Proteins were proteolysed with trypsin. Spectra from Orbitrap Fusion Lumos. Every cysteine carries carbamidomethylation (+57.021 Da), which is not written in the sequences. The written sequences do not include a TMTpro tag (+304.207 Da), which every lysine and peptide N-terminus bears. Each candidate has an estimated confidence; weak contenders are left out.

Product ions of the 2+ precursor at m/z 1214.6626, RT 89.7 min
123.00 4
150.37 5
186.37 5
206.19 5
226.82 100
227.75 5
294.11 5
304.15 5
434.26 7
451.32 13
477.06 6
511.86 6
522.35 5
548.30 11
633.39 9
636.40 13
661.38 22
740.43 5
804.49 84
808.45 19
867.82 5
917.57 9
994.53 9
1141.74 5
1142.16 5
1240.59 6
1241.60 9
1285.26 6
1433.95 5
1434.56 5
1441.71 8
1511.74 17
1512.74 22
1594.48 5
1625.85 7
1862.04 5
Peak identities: y_1 451.32 | y_2 522.35 | y_3 636.40 | y_5 804.49 | y_6 917.57 | b_1 434.26 | b_3 548.30 | b_4 661.38 | b_5 808.45 | b_6 994.53 | b_8 1240.59 | b_11 1511.74 | a_4 633.39 | b_8+i 1241.60 | b_11+i 1512.74
Potential peptides:
- EGGIFWMDSLAIPANAK, 99%
Mods: only the fixed ones | Theoretical neutral mass: 2427.3117 Da | Error: -0.5 ppm | Explained intensity: 55% | Order taken from the database: M7-D8, S9-A11, P13-A14